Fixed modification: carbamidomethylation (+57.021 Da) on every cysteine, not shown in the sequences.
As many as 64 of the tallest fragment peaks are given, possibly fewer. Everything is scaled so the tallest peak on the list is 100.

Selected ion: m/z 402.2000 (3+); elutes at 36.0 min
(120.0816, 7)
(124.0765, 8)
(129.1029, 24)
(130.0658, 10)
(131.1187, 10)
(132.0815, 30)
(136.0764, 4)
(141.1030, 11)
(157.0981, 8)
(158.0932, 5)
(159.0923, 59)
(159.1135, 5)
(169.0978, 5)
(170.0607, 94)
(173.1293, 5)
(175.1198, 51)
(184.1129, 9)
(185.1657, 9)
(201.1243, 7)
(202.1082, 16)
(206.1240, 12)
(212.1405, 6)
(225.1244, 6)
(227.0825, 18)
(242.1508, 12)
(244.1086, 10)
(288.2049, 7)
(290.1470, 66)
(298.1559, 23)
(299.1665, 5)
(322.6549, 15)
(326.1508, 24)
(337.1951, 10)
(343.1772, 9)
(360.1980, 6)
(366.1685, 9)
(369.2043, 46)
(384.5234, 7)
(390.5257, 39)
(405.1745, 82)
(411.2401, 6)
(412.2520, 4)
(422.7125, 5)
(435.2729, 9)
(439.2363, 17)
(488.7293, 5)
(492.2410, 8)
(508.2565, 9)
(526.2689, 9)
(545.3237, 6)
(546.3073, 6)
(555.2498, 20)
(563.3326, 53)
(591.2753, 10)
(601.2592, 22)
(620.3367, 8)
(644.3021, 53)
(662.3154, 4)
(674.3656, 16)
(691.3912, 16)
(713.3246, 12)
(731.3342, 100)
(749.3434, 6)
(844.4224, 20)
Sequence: WGVISASVDDR
How sure: 90%
Modifications: none
Error: -8.5 ppm
Source protein: Glutamate--cysteine ligase catalytic subunit (GCLC, P48506)
Location: 297-307
Organism: Homo sapiens
Precursor neutral mass: 1203.578 Da
Residues the ladder does not order: W1-G2, S7-V8
Annotated peaks: 129.1029 [int GV-CO], 157.0981 [int GV], 158.0932 [y_1-NH3], 159.0923 [imm(W)], 173.1293 [int IS-CO], 175.1198 [y_1], 201.1243 [int IS], 244.1086 [b_2], 290.1470 [y_2], 322.6549 [y_6-H2O^2], 343.1772 [b_3], 366.1685 [y_7-H2O^2], 405.1745 [y_3], 422.7125 [y_8-H2O^2], 591.2753 [y_5], 644.3021 [y_6-H2O], 662.3154 [y_6], 731.3342 [y_7-H2O], 749.3434 [y_7], 844.4224 [y_8-H2O]

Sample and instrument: Source organism: Homo sapiens. Protease: trypsin. Tandem mass spectra were obtained by HCD.